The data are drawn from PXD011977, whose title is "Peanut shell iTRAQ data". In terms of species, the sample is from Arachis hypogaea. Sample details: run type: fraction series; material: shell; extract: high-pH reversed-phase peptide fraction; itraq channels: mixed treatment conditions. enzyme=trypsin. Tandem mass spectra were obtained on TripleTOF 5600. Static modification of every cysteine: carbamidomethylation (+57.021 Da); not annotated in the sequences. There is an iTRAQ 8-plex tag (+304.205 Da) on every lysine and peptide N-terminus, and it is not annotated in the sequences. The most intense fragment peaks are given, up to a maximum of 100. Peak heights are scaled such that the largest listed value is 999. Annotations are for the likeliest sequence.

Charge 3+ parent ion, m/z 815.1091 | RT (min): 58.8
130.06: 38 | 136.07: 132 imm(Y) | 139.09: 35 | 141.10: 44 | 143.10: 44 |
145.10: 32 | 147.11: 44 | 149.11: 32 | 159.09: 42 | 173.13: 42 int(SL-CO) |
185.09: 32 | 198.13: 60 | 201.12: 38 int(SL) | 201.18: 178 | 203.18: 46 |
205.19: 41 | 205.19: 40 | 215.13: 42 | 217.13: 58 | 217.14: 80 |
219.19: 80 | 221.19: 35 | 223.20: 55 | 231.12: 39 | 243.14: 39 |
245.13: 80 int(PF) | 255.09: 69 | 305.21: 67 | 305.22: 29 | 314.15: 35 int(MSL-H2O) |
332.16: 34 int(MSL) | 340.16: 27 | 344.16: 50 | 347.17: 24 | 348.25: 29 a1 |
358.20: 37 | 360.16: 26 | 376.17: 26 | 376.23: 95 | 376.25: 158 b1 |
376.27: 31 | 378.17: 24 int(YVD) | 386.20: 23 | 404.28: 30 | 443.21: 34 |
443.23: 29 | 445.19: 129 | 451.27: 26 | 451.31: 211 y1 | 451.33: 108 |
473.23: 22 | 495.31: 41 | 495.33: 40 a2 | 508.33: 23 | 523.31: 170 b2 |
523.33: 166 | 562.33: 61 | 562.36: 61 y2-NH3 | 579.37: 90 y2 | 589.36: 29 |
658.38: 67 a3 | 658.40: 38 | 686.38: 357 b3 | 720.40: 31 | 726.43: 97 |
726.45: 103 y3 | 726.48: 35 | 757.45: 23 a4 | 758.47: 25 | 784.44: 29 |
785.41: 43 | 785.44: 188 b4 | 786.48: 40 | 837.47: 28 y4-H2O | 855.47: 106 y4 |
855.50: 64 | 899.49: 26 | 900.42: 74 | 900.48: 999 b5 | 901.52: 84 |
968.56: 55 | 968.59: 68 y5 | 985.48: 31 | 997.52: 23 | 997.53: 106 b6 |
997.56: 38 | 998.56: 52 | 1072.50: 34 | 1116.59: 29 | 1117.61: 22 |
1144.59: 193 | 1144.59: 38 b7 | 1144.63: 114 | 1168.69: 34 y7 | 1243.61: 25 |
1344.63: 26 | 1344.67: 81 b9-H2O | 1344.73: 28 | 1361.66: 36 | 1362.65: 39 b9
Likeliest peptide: AFYVDPFMSLLEFQK
Match confidence: almost certain, 99%
Not ruled out: none in contention
Intensity explained: 48% | Organism: Arachis hypogaea | Residues whose order the peaks leave open: none